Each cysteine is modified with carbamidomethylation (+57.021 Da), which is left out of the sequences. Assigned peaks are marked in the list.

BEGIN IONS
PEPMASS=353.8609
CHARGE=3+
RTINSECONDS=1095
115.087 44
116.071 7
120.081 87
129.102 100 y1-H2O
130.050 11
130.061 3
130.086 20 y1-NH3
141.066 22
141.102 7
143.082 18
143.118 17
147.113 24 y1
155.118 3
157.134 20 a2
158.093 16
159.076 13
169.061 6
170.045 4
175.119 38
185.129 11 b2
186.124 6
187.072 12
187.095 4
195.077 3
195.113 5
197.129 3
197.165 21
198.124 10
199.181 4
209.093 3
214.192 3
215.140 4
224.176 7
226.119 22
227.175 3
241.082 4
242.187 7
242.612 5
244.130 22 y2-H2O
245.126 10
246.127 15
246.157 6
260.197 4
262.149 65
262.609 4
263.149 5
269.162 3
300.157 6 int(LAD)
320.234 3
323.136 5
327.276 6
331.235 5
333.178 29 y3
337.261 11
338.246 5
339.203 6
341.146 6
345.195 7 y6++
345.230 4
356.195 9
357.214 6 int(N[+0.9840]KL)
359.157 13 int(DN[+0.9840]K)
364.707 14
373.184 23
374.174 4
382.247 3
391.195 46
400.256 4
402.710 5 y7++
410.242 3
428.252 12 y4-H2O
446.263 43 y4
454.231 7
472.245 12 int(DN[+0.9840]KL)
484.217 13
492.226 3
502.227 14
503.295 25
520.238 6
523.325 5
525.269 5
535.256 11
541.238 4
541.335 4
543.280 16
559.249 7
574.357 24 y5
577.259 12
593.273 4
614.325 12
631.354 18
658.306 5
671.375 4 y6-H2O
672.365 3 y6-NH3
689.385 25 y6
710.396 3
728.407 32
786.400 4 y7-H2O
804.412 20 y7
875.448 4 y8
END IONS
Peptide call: IAADN[+0.9840]KLADK 99%
Precursor mass error: +0.1 ppm
Bonds covered: 7 of 9
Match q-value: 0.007
Protein: Immunoglobulin G-binding protein A (spa, P38507)
Location: 437-446
Protein's organism: Staphylococcus aureus
Precursor neutral mass: 1058.561 Da

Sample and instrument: The sample is from Homo sapiens. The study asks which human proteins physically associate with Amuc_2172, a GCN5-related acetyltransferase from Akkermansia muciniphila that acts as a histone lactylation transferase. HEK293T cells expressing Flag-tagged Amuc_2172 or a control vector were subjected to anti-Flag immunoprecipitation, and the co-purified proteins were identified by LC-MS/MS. Experimental condition: strain: HEK293T; material: cells; genotype: control vector; treatment: control (empty vector); extract: anti-Flag immunoprecipitation. Proteins were cut into peptides with trypsin. Tandem mass spectra were obtained on Orbitrap Fusion Lumos by means of HCD fragmentation.